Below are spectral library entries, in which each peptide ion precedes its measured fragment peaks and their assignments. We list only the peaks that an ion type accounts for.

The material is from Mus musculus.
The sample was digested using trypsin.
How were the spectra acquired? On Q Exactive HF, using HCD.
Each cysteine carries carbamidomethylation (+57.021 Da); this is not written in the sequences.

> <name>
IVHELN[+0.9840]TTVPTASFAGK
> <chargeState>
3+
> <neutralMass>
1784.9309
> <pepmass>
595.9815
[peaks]
120.08 = 1.00 "immonium F"
129.10 = 0.69 "y1-18"
130.09 = 0.43 "y1-17"
147.11 = 0.62 "y1"
169.13 = 0.10 "VP-28 internal"
171.11 = 0.24 "PT-28 internal"
173.13 = 0.19 "TV-28 internal"
181.10 = 0.13 "PT-18 internal"
185.16 = 0.20 "a2"
197.13 = 0.09 "VP internal"
199.11 = 0.18 "PT internal"
201.12 = 0.31 "TV internal"
204.13 = 0.21 "y2"
229.12 = 0.23 "LN[+0.9840] internal"
237.13 = 0.06 "VH internal"
267.11 = 0.23 "HE internal"
275.17 = 0.18 "y3"
350.22 = 0.30 "b3"
366.18 = 0.06 "VHE internal"
380.19 = 0.10 "HEL internal"
389.71 = 0.37 "y8^2"
422.24 = 0.16 "y4"
479.26 = 0.37 "b4"
495.22 = 0.14 "HELN[+0.9840] internal"
509.27 = 0.13 "y5"
580.31 = 0.36 "y6"
592.35 = 0.24 "b5"
681.36 = 0.41 "y7"
707.37 = 0.06 "b6"
778.41 = 0.78 "y8"
790.41 = 0.06 "b7-18"
808.42 = 0.13 "b7"
891.46 = 0.24 "b8-18"
909.47 = 0.09 "b8"
Estimated probability: 0.99

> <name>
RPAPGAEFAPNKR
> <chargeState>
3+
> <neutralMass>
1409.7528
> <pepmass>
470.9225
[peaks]
120.08 = 1.00 "immonium F"
175.12 = 0.34 "y1"
212.10 = 0.09 "PN internal"
226.12 = 0.05 "APG internal"
254.16 = 0.08 "b2"
257.66 = 0.24 "y4^2"
275.65 = 0.04 "b6^2"
286.19 = 0.05 "y2-17"
293.18 = 0.06 "y5^2"
303.21 = 0.05 "y2"
325.20 = 0.11 "b3"
400.23 = 0.05 "y3-17"
417.25 = 0.09 "y3"
479.27 = 0.30 "b5"
497.28 = 0.10 "y4-17"
514.31 = 0.83 "y4"
522.31 = 0.15 "a6"
550.31 = 0.32 "b6"
585.34 = 0.30 "y5"
651.35 = 0.18 "a7"
679.35 = 0.69 "b7"
732.41 = 0.21 "y6"
798.43 = 0.08 "a8"
826.42 = 0.12 "b8"
Estimated probability: 0.99